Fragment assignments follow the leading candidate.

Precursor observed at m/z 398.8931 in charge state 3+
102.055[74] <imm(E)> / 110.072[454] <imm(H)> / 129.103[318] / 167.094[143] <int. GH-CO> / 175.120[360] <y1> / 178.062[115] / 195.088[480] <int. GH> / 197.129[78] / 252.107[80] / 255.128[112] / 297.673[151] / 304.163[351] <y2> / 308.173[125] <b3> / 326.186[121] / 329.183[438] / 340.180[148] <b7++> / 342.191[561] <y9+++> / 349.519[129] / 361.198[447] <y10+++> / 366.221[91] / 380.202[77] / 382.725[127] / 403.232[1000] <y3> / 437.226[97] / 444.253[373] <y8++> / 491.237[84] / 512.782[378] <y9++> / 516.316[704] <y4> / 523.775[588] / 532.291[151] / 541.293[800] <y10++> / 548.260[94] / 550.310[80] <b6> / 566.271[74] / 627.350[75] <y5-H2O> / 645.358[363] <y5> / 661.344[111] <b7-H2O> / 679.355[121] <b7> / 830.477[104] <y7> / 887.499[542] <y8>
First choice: IGHGGKEIVER
How sure: near certain
PTMs: none; Monoisotopic mass: 1193.6517 Da; Intensity explained: 73%; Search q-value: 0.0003; Stretches of unproven order: G5-K6

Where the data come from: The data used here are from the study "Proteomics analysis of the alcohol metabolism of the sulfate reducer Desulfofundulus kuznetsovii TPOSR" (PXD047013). Source species: Desulfofundulus sp. TPOSR. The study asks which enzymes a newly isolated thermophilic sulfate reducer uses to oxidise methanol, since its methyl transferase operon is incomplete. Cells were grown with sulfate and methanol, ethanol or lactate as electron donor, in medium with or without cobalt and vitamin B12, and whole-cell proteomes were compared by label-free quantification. Enzymatic digestion was performed using trypsin. The measurements used Orbitrap Exploris 480 as the mass spectrometer and HCD for fragmentation.